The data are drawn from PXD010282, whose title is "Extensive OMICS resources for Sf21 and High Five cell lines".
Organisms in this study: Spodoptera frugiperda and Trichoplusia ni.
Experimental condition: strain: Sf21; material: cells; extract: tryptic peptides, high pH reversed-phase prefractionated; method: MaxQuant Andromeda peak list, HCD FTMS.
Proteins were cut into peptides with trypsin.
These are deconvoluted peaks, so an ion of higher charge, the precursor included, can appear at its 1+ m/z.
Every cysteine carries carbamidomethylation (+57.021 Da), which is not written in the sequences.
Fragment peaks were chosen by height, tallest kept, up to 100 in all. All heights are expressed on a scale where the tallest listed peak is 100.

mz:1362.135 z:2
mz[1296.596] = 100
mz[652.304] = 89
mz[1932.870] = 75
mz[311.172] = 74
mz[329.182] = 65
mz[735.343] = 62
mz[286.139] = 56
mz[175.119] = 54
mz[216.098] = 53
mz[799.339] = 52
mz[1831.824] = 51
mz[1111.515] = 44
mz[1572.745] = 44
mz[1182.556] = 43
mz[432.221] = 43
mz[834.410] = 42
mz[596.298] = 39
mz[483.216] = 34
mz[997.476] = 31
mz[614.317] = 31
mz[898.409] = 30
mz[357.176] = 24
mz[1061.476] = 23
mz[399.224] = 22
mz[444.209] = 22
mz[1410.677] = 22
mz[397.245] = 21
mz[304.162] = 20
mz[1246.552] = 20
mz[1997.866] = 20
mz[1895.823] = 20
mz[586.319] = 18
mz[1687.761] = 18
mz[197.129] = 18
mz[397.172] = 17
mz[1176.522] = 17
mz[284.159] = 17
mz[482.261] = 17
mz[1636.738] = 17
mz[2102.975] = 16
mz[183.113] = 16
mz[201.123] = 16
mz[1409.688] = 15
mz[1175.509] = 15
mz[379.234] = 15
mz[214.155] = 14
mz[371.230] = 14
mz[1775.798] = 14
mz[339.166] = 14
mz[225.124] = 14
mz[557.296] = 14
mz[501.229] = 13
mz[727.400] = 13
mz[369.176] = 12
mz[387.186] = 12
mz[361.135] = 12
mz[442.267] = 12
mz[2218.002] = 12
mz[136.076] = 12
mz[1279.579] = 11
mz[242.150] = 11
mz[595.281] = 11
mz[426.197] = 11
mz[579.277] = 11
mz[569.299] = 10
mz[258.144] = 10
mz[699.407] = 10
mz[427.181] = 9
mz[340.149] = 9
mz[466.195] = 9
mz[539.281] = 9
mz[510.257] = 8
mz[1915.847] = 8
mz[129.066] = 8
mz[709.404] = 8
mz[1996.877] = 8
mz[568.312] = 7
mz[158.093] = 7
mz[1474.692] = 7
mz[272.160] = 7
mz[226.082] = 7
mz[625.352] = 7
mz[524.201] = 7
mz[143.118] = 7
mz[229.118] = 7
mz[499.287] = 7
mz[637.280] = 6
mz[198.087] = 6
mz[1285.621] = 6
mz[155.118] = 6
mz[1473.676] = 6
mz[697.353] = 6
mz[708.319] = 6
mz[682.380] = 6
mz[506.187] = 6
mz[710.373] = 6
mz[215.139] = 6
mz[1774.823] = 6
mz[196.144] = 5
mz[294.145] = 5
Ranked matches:
* LSQIDGITGSDYINANYVM[Oxidation]GYQER, probability 99%
Elemental formula: C117H179N31O42S
Theoretical neutral mass: 2722.2545 Da
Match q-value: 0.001
Residues the ladder does not order: L1-S2, G9-D11, I13-N14
Fragment annotation: y1 = 175.119, y2 = 304.162, y3 = 432.221, y4 = 595.281, y5 = 652.304, y6 = 799.339, y7 = 898.409, y8 = 1061.476, y9 = 1175.509, y10 = 1246.552, y12 = 1473.676, y13 = 1636.738, y16 = 1895.823, y17 = 1996.877, b2 = 201.123, b3 = 329.182, b4 = 442.267, b5 = 557.296, b6 = 614.317, b7 = 727.400, y1-NH3 = 158.093, y6-CH4SO = 735.343, y7-CH4SO = 834.410, y8-CH4SO = 997.476, y9-CH4SO = 1111.515, y10-CH4SO = 1182.556, y12-CH4SO = 1409.688, y13-CH4SO = 1572.745, y14-CH4SO = 1687.761, y16-CH4SO = 1831.824, y17-CH4SO = 1932.870, y19-CH4SO = 2102.975, y20-CH4SO = 2218.002, y23-H2O²⁺ = 1296.596, b2-H2O = 183.113, b3-H2O = 311.172, b5-H2O = 539.281, b6-H2O = 596.298, b7-NH3 = 710.373, a6 = 586.319, a7 = 699.407, int. GIT = 272.160, int. IDG = 286.139, int. QID = 357.176, int. TGSD = 361.135, int. DGIT = 387.186, int. IDGI = 399.224, int. SQID = 444.209, imm. Y = 136.076, y12+i = 1474.692